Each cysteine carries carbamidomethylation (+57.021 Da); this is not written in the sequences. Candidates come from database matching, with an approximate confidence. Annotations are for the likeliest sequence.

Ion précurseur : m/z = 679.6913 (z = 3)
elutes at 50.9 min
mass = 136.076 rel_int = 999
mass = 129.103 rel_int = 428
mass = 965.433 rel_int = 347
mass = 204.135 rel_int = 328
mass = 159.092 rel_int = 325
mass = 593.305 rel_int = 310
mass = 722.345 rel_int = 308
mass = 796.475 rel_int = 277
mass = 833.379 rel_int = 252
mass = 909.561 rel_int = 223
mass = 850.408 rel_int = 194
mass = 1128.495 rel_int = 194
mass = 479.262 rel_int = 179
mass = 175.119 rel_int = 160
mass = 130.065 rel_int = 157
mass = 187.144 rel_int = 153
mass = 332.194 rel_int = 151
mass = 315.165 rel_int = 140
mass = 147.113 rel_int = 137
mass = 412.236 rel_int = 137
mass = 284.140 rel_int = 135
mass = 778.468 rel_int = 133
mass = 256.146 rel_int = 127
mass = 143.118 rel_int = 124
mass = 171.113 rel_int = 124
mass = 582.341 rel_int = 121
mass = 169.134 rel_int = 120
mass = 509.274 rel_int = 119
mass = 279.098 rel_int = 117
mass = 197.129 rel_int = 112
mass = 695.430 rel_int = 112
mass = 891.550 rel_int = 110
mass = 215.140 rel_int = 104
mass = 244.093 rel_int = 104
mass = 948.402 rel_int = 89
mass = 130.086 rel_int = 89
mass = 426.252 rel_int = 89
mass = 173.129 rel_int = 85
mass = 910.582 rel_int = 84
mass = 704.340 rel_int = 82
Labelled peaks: y1-18 = 129.103, y1-17 = 130.086, imm Y = 136.076, a2 = 143.118, y1 = 147.113, imm W = 159.092, b2 = 171.113, int IT-28 = 187.144, int IT-18 = 197.129, y2 = 204.135, int IT = 215.140, int DQ = 244.093, int PW-28 = 256.146, int YD = 279.098, int PW = 284.140, y3-17 = 315.165, y3 = 332.194, int PWK = 412.236, y4 = 479.262, b5 = 582.341, y5 = 593.305, b6 = 695.430, y6-18 = 704.340, y6 = 722.345, b7-18 = 778.468, b7 = 796.475, y7-17 = 833.379, y7 = 850.408, b8-18 = 891.550, b8 = 909.561, y8-17 = 948.402, y8 = 965.433, y9 = 1128.495
Hits:
1. LGPWKITIYDQENFQGK [near certain, 99%]
Intensity explained: 89%
Source protein: Beta-crystallin A3 (CRYBA1, P05813)
Protein's organism: Homo sapiens
Cleavage: one end was not made by the enzyme
Order not shown by the fragments: L1-G2, P3-K5

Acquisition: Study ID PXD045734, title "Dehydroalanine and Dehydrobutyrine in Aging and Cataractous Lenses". This one is from Homo sapiens. Sample conditions: material: lens fiber cells; extract: urea-insoluble fraction; lens region: outer nucleus. The digestion used trypsin. Note that the data were acquired on Q Exactive with HCD fragmentation.